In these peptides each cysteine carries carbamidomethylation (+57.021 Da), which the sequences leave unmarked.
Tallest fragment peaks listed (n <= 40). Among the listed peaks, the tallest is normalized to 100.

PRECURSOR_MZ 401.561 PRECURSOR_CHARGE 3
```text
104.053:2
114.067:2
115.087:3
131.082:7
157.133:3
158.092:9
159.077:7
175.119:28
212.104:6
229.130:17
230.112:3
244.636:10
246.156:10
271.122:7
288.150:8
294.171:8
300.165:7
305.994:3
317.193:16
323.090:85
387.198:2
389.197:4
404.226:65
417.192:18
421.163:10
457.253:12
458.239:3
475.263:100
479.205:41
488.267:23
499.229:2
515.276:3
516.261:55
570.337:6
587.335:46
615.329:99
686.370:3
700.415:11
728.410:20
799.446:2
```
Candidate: MREVVIASAAR (confidence 99%)
Theoretical neutral mass: 1201.6601 Da
Share of listed intensity explained: 78%
Bond coverage: 9 of 10
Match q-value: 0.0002
Matched peaks:
175.119	y1
246.156	y2
317.193	y3
404.226	y4
475.263	y5
288.150	b2
417.192	b3
516.261	b4
615.329	b5
728.410	b6
799.446	b7
158.092	y1-NH3
229.130	y2-NH3
300.165	y3-NH3
387.198	y4-NH3
457.253	y5-H2O
458.239	y5-NH3
570.337	y6-H2O
271.122	b2-NH3
499.229	b4-NH3
389.197	a3
488.267	a4
587.335	a5
700.415	a6
131.082	internal AS-CO
159.077	internal AS
212.104	internal ASA-H2O
230.112	internal ASA
104.053	imm(M)

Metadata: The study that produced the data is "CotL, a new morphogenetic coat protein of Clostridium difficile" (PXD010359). Origin (species): Clostridioides difficile 630. Recorded for this sample: strain: 630; material: spores; extract: total spore proteins, urea 8 M. Digestion was done with trypsin. Fragmentation was carried out by HCD, with Q Exactive HF as the instrument.